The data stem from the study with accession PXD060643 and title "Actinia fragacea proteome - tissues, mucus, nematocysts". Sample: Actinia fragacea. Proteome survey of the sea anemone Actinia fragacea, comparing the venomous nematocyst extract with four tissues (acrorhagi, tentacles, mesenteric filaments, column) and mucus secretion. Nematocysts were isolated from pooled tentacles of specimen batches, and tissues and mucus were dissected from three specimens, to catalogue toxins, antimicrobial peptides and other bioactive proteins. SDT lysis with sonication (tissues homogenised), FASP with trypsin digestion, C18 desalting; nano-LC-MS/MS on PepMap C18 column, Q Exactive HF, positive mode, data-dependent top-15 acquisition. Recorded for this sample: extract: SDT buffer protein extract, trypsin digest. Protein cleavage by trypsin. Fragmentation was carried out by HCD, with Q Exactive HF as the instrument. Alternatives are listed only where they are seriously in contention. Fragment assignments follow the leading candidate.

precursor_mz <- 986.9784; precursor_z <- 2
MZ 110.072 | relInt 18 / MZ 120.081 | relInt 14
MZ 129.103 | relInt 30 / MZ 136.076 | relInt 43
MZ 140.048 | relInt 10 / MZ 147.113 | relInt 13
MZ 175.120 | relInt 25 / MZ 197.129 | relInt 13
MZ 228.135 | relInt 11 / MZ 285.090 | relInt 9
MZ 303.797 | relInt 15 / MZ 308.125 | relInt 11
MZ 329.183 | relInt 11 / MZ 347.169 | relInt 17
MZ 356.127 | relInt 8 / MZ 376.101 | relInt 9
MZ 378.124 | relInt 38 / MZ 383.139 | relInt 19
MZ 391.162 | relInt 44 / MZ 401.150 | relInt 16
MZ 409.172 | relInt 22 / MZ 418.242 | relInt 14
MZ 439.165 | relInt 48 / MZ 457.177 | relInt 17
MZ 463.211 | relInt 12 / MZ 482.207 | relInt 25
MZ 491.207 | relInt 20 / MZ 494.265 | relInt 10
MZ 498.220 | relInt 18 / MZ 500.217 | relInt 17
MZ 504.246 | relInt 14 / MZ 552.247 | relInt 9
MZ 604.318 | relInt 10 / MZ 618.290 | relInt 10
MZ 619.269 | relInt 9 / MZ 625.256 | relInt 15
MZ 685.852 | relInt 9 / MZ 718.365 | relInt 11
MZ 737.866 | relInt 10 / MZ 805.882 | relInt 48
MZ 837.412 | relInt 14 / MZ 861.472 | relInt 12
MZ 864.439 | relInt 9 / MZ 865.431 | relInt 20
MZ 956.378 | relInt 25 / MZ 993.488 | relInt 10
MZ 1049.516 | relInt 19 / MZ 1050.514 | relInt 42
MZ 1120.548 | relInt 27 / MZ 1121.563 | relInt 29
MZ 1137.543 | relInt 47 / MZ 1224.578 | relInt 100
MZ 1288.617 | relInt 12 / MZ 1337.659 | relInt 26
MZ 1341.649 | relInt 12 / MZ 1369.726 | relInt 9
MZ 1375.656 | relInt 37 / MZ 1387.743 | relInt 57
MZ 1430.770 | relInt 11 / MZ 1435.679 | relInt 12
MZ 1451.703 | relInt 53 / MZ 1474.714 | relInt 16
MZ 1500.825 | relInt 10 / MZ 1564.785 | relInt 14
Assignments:
- y1 +R, 175.120
- y4 +SGV, 418.242
- y5 +W, 604.318
- y6 +N, 718.365
- y7 +F, 865.431
- y8 +Q, 993.488
- y9 +G, 1050.514
- y10 +S, 1137.543
- y11 +S, 1224.578
- y12 +I, 1337.659
- y13 +N, 1451.703
- y14 +I, 1564.785
- b3 +SGY, 308.125
- b4 +T, 409.172
- b4-H2O, 391.162
- b5-H2O, 504.246
- b6-H2O, 618.290
- b6-NH3, 619.269
- internal IN, 228.135
- internal TIN, 329.183
- imm F, 120.081
- imm Y, 136.076
Candidates:
1) SGYTINISSGQFNWSGVR 99%
PTMs: none; Monoisotopic mass: 1971.9439 Da; Precursor error: -0.8 ppm; Bonds covered: 13 of 17; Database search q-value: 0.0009; Stretches of unproven order: S1-Y3, S15-V17